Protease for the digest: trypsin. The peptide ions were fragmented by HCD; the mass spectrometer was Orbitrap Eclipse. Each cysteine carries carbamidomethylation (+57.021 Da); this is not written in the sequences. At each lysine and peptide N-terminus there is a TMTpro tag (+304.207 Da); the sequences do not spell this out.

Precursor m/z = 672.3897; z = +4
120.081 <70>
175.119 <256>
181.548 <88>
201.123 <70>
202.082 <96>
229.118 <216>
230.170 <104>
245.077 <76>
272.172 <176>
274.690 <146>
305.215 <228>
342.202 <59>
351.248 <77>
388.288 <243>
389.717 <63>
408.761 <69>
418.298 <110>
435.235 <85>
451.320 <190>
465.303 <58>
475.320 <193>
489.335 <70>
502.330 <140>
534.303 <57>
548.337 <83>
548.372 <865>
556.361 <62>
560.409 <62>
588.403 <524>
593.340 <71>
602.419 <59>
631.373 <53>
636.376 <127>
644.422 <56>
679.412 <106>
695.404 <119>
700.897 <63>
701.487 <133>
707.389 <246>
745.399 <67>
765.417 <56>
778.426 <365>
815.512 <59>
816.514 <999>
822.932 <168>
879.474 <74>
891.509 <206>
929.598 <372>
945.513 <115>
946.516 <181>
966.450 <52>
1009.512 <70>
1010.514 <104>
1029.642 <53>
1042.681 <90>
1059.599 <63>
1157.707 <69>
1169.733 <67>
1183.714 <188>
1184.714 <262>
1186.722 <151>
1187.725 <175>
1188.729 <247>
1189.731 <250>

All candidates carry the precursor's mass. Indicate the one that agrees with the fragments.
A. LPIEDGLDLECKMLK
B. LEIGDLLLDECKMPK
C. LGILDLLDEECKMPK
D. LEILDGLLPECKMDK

C, that is, LGILDLLDEECKMPK. Count the b and y ions that match: 2 for A, 8 for B, 18 for C and 2 for D.

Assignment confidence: confident, 99%
Peak identities: 201.123 (LD-28 internal), 229.118 (LD internal), 245.077 (DE internal), 274.690 (y2^2), 305.215 (cleaved tag), 342.202 (ILD internal), 418.298 (b1), 451.320 (y1), 475.320 (b2), 548.372 (y2), 556.361 (y4^2), 560.409 (a3), 588.403 (b3), 593.340 (CK internal), 636.376 (y5^2), 679.412 (y3), 700.897 (y6^2), 701.487 (b4), 765.417 (y7^2), 816.514 (b5), 822.932 (y8^2), 879.474 (y9^2), 929.598 (b6), 1042.681 (b7), 1157.707 (b8)
Probably mixed in: SLSDALISLQM[Oxidation]VYPR [z=3] - 175.119 (y1), 272.172 (y2), 435.235 (y3), 534.303 (y4), 707.389 (b4), 778.426 (b5), 891.509 (b6), 1009.512 (y8)